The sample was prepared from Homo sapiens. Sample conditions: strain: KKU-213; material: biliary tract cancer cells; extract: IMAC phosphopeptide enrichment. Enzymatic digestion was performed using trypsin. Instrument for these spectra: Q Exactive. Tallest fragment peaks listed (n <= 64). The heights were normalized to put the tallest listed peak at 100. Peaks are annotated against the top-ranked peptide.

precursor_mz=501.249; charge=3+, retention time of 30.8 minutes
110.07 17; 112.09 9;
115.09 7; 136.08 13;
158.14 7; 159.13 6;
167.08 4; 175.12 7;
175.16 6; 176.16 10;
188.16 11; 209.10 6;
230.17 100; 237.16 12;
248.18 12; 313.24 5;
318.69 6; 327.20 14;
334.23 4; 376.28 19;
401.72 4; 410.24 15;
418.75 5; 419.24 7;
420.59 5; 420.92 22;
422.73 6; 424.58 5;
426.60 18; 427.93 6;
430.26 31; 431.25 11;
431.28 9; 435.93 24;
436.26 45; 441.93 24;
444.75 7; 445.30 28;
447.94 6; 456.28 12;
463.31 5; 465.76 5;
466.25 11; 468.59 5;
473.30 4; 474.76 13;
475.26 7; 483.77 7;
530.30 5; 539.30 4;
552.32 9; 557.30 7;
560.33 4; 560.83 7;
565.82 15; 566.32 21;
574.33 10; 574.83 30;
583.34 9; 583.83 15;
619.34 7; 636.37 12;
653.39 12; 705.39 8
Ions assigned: 376.28: y1, 473.30: b2, 237.16: b2^2, 636.37: b3, 318.69: b3^2, 445.30: y2-98, 456.28: b2-17, 619.34: b3-17, 705.39: b4-98, 431.25: b5-98^2, 468.59: p-98^3, 112.09: Imm-R-17, 136.08: Imm-Y, 230.17: intact tag
Assignment: [+229.1629]-SRYS[+79.9663]RS[+79.9663]K[+229.1629], 0.98
Modifications: a TMT 6/10/11-plex tag on the N-terminus, phosphorylation on S4, phosphorylation on S6 and a TMT 6/10/11-plex tag on K7; Calculated mass: 1500.7257 Da; Explained intensity: 31%; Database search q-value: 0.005; Taxon: Homo sapiens